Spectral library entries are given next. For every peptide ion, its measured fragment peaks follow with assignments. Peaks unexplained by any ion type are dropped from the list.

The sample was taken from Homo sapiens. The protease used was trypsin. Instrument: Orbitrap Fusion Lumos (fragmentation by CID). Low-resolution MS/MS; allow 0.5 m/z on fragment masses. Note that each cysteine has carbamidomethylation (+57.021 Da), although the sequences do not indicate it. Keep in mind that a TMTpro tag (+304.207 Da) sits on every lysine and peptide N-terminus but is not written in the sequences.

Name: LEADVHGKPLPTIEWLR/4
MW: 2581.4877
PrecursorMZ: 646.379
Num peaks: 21
474.23 2 y3
485.31 10 b6 2+
487.06 70 b8 3+
514.42 3 y8 2+
547.20 7 b2
557.07 34 b10 3+
584.40 21 y12 3+
617.55 100 y13 3+
679.60 9 y15 3+
716.35 2 y5
730.07 9 b8 2+
733.27 53 b4
734.34 15 b4 iso1
779.16 7 y10 2+
807.40 20 y11 2+
832.41 12 b5
833.47 5 b5 iso1
914.38 15 y7
915.34 9 y7 iso1
1124.50 24 y9
1125.55 15 y9 iso1
Confidence: 99%

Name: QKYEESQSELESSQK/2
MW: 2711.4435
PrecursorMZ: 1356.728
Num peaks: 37
451.17 34 y1
562.31 25 y2-NH3
579.27 12 y2
753.26 49 y4
837.31 12 a2
848.41 14 b2-NH3
859.34 14 b9 2+
864.36 13 y5-H2O
865.52 46 b2
866.57 11 b2 iso1
882.44 29 y5
883.58 20 y5 iso1
995.38 43 y6
1028.46 22 b3
1029.36 12 b3 iso1
1124.64 14 y7
1140.61 34 y14 2+ or b4-NH3
1157.58 38 b4
1158.66 19 b4 iso1
1193.53 10 y8-H2O
1194.51 11 y8-NH3
1211.69 30 y8
1286.59 35 b5
1322.65 10 y9-NH3
1339.54 100 y9
1426.68 71 y10
1427.78 41 y10 iso1
1501.66 15 b7
1537.75 18 y11-H2O
1555.65 19 y11
1571.66 14 b8-NH3
1667.72 15 y12-NH3
1684.63 13 y12
1685.68 15 y12 iso1
1717.80 17 b9
1830.89 38 b10
1959.66 49 b11
Confidence: 99%

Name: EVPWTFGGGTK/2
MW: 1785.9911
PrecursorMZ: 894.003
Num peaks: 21
434.18 51 b1
451.34 18 y1
505.15 15 a2
533.19 57 b2
609.29 4 y3
666.21 8 y4
677.29 6 y10 2+
723.43 24 y5
788.43 4 a4
816.24 12 b4
817.28 5 b4 iso1
870.32 17 y6
871.34 4 y6 iso1
884.95 30 precursor-H2O 2+
917.43 9 b5
971.47 22 y7
1064.43 12 b6
1236.61 5 y9-H2O
1254.56 100 y9
1255.46 24 y9 iso1
1353.66 19 y10
Confidence: 99%